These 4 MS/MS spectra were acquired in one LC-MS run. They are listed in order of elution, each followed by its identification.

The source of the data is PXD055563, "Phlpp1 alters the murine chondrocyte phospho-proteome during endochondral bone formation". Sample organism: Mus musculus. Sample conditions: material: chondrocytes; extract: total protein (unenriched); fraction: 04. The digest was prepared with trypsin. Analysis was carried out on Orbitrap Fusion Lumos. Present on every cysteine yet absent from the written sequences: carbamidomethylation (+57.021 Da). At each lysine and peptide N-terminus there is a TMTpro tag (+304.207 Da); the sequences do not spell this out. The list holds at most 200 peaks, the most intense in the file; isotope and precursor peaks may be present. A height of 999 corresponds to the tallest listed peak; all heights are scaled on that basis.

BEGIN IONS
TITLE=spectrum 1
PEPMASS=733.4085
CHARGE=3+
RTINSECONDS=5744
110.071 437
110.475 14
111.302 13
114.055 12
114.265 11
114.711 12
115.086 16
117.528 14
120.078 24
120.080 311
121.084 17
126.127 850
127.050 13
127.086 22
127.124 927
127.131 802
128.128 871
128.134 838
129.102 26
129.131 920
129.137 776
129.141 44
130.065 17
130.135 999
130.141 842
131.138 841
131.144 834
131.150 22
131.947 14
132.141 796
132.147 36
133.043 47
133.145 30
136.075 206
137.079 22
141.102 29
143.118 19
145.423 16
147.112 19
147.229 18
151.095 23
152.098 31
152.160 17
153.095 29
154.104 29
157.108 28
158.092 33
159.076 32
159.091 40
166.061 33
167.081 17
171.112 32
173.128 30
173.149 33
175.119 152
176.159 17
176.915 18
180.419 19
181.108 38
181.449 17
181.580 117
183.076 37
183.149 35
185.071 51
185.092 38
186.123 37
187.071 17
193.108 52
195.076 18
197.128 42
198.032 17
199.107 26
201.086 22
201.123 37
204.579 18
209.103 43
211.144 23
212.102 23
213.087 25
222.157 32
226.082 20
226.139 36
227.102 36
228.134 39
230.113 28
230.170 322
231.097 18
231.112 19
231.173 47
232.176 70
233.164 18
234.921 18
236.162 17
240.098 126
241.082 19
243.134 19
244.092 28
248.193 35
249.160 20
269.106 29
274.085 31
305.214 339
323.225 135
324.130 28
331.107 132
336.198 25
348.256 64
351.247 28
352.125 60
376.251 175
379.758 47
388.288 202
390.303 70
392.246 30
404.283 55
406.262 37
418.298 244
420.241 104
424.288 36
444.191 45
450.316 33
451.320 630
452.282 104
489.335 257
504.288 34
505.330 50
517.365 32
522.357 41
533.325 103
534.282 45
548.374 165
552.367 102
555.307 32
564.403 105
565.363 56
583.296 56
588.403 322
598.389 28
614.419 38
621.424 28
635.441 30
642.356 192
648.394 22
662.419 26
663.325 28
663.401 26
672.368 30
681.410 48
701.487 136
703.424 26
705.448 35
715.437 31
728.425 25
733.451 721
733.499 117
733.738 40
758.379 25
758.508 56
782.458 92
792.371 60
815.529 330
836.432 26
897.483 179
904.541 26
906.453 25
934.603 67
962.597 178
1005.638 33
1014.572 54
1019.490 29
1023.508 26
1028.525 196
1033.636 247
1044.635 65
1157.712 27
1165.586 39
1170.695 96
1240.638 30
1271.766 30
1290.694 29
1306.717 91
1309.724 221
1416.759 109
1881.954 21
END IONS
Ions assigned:
110.071 → imm(H)
120.080 → imm(F)
121.084 → imm(F) isotope
126.127 → reporter ion
127.124 → reporter ion
127.131 → reporter ion
128.128 → reporter ion
128.134 → reporter ion
129.131 → reporter ion
129.137 → reporter ion
129.141 → reporter ion
130.135 → reporter ion
130.141 → reporter ion
131.138 → reporter ion
131.144 → reporter ion
131.150 → reporter ion
132.141 → reporter ion
132.147 → reporter ion
133.145 → reporter ion
143.118 → int LG-CO
171.112 → int LG
181.108 → int AH-CO
209.103 → int AH
213.087 → int TE-H2O
228.134 → int LGG
231.097 → int TE
269.106 → int HM
305.214 → whole tag
348.256 → a1
376.251 → b1
451.320 → y1
489.335 → b2
552.367 → y2
583.296 → y7++
588.403 → b3
663.401 → y3-H2O
681.410 → y3
701.487 → b4
758.508 → b5
782.458 → y4
815.529 → b6
897.483 → y5
934.603 → a7
962.597 → b7
1005.638 → a8
1028.525 → y6
1033.636 → b8
1165.586 → y7
1170.695 → b9
1416.759 → b11
Best hit: ALVLGGFAHMDTETK
P(correct): 0.99
Could also be: nothing close
Monoisotopic mass: 2197.2062 Da
Error: -1.2 ppm
Bond coverage: 14 of 14
From protein: Exportin-4 (Xpo4, Q9ESJ0)
Residues: 754-768

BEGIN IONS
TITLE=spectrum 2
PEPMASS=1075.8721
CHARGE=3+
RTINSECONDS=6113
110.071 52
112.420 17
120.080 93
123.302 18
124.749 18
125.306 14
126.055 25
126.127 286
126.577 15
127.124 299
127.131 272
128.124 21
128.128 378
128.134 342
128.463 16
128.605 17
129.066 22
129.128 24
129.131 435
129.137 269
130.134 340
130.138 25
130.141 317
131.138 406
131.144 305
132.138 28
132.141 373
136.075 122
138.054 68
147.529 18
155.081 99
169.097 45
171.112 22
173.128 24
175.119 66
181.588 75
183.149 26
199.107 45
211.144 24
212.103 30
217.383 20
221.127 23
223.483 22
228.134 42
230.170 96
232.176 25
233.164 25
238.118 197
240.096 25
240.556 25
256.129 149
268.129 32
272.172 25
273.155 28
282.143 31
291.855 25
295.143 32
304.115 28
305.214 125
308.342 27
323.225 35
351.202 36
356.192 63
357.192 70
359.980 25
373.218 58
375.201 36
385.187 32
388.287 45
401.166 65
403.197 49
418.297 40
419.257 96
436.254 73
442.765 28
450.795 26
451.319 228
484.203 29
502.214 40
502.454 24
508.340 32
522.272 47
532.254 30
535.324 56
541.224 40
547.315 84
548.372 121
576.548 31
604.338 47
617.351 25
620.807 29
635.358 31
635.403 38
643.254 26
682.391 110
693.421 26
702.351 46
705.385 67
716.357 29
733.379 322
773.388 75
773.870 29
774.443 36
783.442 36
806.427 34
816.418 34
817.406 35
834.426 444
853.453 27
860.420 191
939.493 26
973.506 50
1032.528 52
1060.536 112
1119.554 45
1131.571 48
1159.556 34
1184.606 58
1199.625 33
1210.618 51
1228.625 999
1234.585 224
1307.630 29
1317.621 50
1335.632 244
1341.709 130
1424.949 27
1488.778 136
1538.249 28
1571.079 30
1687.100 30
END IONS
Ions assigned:
120.080 → imm(F)
126.127 → reporter ion
127.124 → reporter ion
127.131 → reporter ion
128.124 → reporter ion
128.128 → reporter ion
128.134 → reporter ion
129.128 → reporter ion
129.131 → reporter ion
129.137 → reporter ion
130.134 → reporter ion
130.138 → reporter ion
130.141 → reporter ion
131.138 → reporter ion
131.144 → reporter ion
132.138 → reporter ion
132.141 → reporter ion
155.081 → int PG
169.097 → int PA
171.112 → int TP-CO
175.119 → y1
183.149 → int LP-CO
199.107 → int TP
211.144 → int LP
238.118 → int TPG-H2O
256.129 → int TPG
295.143 → int FF
304.115 → int TSD
305.214 → whole tag
356.192 → y3-NH3
373.218 → y3
401.166 → int PTSD
403.197 → int PGTF
419.257 → b1
502.214 → int PTSDT
547.315 → b2
604.338 → b3
702.351 → y6
705.385 → a4
716.357 → b4-NH3
733.379 → b4
773.388 → y7
806.427 → a5
816.418 → b5-H2O
817.406 → b5-NH3
834.426 → b5
860.420 → y8
973.506 → y9
1032.528 → b7
1060.536 → y10
1119.554 → b8
1131.571 → y11
1210.618 → y12-H2O
1228.625 → y12
1234.585 → b9
1307.630 → a10
1317.621 → b10-H2O
1335.632 → b10
1341.709 → y13
1488.778 → y14
Best hit: NQGETPTSDTPGTFFLPASLSANNTPTR
P(correct): 0.99
Could also be: nothing close
Monoisotopic mass: 3224.5910 Da
Error: +1.1 ppm
Bond coverage: 20 of 27
From protein: Cell division cycle protein 23 homolog (Cdc23, Q8BGZ4)
Residues: 558-585

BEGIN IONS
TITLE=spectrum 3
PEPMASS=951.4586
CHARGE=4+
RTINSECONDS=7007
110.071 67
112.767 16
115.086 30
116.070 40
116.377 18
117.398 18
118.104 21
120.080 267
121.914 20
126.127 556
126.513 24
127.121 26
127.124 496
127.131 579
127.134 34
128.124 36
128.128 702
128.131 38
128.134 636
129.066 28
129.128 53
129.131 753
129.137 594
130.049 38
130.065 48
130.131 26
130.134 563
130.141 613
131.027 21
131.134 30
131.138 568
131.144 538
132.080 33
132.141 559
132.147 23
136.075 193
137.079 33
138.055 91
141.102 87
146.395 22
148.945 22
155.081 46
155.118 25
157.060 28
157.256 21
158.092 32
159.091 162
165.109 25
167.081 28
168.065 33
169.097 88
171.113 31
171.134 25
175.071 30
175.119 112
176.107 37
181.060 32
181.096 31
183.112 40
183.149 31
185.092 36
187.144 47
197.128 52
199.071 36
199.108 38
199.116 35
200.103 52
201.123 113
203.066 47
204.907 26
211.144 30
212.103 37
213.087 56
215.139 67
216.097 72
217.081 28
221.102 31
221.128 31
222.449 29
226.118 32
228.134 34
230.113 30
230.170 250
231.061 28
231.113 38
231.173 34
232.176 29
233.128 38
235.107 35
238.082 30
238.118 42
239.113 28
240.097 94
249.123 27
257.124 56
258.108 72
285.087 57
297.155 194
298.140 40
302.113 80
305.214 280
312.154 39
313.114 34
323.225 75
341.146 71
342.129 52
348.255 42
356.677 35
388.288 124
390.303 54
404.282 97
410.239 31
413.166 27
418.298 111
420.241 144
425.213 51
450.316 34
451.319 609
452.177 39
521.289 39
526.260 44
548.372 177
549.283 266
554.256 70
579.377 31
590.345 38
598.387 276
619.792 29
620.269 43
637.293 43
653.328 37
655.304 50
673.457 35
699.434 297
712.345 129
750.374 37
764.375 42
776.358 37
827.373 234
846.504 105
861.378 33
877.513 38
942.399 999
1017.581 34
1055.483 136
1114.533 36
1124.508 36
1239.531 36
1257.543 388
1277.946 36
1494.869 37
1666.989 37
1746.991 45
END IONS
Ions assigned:
120.080 → imm(F)
126.127 → reporter ion
127.121 → reporter ion
127.124 → reporter ion
127.131 → reporter ion
127.134 → reporter ion
128.124 → reporter ion
128.128 → reporter ion
128.131 → reporter ion
128.134 → reporter ion
129.128 → reporter ion
129.131 → reporter ion
129.137 → reporter ion
130.131 → reporter ion
130.134 → reporter ion
130.141 → reporter ion
131.134 → reporter ion
131.138 → reporter ion
131.144 → reporter ion
132.141 → reporter ion
132.147 → reporter ion
136.075 → imm(Y)
137.079 → imm(Y) isotope
141.102 → int PA-CO
159.091 → imm(W)
169.097 → int PA
171.113 → int TP-CO
175.071 → int SD-CO
181.096 → int TP-H2O
183.112 → int LS-H2O
187.144 → int LT-CO
197.128 → int LT-H2O
199.108 → int TP
200.103 → int AQ
201.123 → int LS
203.066 → int SD
215.139 → int LT
216.097 → int SQ
221.128 → int FT-CO
230.113 → int QE-CO
231.061 → int DD
231.113 → int FT-H2O
240.097 → int QE-H2O
249.123 → int FT
257.124 → int QQ
258.108 → int QE
297.155 → int PAQ
302.113 → int DW
305.214 → whole tag
420.241 → b1
425.213 → int PAQQ
451.319 → y1
521.289 → a2
549.283 → b2
554.256 → int PAQQE
598.387 → y2
655.304 → int PAQQET
699.434 → y3
712.345 → b3
827.373 → b4
846.504 → y4
942.399 → b5
1055.483 → b6
1124.508 → b7-H2O
1239.531 → b8-H2O
1257.543 → b8
Best hit: DEYDDLSDLTPAQQETLSDWDSQFTFK
P(correct): 0.90
Could also be: nothing close
Monoisotopic mass: 3801.8031 Da
Error: +0.6 ppm
Bond coverage: 11 of 26
From protein: Membrane-associated progesterone receptor component 1 (Pgrmc1, O55022)
Residues: 137-163

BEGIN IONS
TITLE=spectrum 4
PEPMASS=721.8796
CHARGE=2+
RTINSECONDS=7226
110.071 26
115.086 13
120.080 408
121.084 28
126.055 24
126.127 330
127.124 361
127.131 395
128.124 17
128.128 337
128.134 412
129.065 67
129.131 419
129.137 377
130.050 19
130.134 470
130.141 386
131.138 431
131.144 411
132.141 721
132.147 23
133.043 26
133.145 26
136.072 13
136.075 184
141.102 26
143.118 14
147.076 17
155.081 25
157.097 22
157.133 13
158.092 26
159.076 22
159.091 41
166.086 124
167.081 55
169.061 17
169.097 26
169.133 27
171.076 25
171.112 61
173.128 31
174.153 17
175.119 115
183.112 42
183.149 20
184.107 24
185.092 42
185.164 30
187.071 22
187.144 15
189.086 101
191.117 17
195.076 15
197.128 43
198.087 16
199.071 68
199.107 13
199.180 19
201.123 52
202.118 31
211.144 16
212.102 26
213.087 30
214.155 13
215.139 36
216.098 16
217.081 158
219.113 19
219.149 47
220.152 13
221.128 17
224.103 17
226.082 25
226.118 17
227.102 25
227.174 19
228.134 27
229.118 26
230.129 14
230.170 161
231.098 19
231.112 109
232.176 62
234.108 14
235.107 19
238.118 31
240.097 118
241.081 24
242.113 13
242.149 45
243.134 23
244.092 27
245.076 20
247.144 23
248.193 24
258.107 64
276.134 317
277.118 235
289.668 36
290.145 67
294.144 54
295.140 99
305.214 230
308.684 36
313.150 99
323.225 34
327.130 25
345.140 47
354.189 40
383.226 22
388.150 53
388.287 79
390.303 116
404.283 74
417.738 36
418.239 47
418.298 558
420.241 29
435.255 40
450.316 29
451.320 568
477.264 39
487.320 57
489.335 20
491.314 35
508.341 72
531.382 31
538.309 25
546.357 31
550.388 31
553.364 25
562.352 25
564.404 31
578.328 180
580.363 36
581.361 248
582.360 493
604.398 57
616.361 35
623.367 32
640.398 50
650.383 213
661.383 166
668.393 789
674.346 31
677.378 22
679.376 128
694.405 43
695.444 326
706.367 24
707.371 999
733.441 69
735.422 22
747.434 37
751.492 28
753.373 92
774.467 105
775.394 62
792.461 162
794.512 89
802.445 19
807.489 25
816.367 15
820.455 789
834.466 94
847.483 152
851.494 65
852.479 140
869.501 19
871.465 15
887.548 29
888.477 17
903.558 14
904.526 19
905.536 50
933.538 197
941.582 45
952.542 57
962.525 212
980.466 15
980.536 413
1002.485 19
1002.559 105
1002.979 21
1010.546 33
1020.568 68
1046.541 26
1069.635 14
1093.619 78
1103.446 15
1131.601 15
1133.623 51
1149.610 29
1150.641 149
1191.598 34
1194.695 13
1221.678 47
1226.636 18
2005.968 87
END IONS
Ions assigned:
120.080 → imm(F)
121.084 → imm(F) isotope
126.127 → reporter ion
127.124 → reporter ion
127.131 → reporter ion
128.124 → reporter ion
128.128 → reporter ion
128.134 → reporter ion
129.131 → reporter ion
129.137 → reporter ion
130.134 → reporter ion
130.141 → reporter ion
131.138 → reporter ion
131.144 → reporter ion
132.141 → reporter ion
132.147 → reporter ion
133.043 → imm(C(cam))
133.145 → reporter ion
166.086 → y1
276.134 → y2-H2O
277.118 → y2-NH3
294.144 → y2
305.214 → whole tag
327.130 → int SEQ-H2O
345.140 → int SEQ
390.303 → a1
418.298 → b1
578.328 → b2
679.376 → a3
707.371 → b3
792.461 → a4
802.445 → b4-H2O
820.455 → b4
933.538 → b5
1002.559 → b6-H2O
1020.568 → b6
1131.601 → b7-H2O
1149.610 → b7
Best hit: LCELLSEQF
P(correct): 0.99
Could also be: nothing close
Monoisotopic mass: 1441.7448 Da
Error: -0.1 ppm
Bond coverage: 8 of 8
From protein: AP-2 complex subunit alpha-2 (Ap2a2, P17427)
Residues: 930-938
Likely co-fragmented peptide: LYSPSQIGAFVLMK (3+, m/z 721.42): y1 451.320, b2 581.361, y2 582.360, b3 668.393, y3 695.444, y4 794.512, b5 852.479, y5 941.582, b6 980.536, y7 1069.635, b7 1093.619, b8 1150.641, b9 1221.678